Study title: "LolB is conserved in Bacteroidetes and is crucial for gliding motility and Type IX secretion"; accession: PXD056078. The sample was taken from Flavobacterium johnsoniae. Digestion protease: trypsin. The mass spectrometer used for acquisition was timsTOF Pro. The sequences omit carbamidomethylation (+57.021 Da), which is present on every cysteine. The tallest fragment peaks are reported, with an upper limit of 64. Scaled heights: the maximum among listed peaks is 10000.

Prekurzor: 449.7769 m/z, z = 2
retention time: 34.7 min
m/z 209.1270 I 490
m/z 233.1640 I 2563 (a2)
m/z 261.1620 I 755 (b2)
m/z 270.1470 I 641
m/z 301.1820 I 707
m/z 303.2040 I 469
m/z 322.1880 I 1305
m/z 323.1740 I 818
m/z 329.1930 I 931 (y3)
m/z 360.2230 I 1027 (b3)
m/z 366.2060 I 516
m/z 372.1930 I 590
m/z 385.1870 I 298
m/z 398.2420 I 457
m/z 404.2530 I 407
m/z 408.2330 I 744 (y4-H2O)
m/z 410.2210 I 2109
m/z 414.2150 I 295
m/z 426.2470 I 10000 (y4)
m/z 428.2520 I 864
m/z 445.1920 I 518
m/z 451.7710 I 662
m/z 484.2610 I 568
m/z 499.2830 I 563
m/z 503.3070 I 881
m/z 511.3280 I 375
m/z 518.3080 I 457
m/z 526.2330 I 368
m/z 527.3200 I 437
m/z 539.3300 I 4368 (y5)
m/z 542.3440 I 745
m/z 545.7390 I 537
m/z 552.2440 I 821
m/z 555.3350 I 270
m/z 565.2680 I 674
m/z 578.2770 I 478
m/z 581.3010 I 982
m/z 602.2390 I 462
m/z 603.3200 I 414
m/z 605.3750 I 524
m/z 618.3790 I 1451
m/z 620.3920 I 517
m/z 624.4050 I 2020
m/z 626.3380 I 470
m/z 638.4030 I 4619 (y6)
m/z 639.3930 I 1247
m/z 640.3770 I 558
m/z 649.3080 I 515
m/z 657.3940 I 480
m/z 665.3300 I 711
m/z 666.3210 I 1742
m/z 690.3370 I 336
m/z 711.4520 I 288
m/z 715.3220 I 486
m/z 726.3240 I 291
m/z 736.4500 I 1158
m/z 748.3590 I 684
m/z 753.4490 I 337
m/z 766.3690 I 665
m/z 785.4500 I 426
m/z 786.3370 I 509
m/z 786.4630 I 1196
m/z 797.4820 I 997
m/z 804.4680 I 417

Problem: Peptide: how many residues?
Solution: 8 residues long.

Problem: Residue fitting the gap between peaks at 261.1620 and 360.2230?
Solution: The separation is 99.0610, consistent with valine (V) at residue mass 99.0684.

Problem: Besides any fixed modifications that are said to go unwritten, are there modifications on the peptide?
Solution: None.

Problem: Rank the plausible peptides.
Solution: IFVIPPGR (high)

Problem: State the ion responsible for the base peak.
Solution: m/z 426.2470 is y4: the last 4 residues (PPGR), charge 1+.

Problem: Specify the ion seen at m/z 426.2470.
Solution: m/z 426.2470 is identified as y4, representing the last 4 residues (PPGR), charge 1+.

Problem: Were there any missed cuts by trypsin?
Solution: Missed sites: 0.

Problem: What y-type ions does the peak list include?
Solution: y3, y4, y5 and y6.